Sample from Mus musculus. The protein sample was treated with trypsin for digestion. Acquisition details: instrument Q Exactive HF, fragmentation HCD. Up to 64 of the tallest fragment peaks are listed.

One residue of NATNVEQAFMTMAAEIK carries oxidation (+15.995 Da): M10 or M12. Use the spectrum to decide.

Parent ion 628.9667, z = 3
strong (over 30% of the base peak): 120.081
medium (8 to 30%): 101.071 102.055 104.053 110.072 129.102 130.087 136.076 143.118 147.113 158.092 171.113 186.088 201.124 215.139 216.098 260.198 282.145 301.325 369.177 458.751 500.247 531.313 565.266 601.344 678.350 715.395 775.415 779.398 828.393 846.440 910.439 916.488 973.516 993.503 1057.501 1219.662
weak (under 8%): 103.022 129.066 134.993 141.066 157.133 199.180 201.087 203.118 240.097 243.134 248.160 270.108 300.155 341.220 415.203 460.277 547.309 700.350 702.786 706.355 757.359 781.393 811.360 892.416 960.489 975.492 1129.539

The site is M12, and the peptide is written NATNVEQAFMTM[Oxidation]AAEIK. When tested against y6 at 678.350 and y7 at 779.398, the placement at M12 holds and the placement at M10 does not.

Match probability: 0.99
Marked peaks: 147.11: y1 | 260.20: y2 | 460.28: y4 | 531.31: y5 | 678.35: y6 | 779.40: y7 | 910.44: y8 | 1057.50: y9 | 186.09: b2 | 500.25: b5 | 828.39: b8 | 129.10: y1-H2O | 130.09: y1-NH3 | 715.40: y7-CH4SO | 846.44: y8-CH4SO | 993.50: y9-CH4SO | 270.11: b3-NH3 | 811.36: b8-NH3 | 158.09: a2 | 201.09: int(AE) | 215.14: int(EI-CO) | 216.10: int(TN) | 243.13: int(EI) | 101.07: imm Q | 102.06: imm E | 104.05: imm M | 120.08: imm F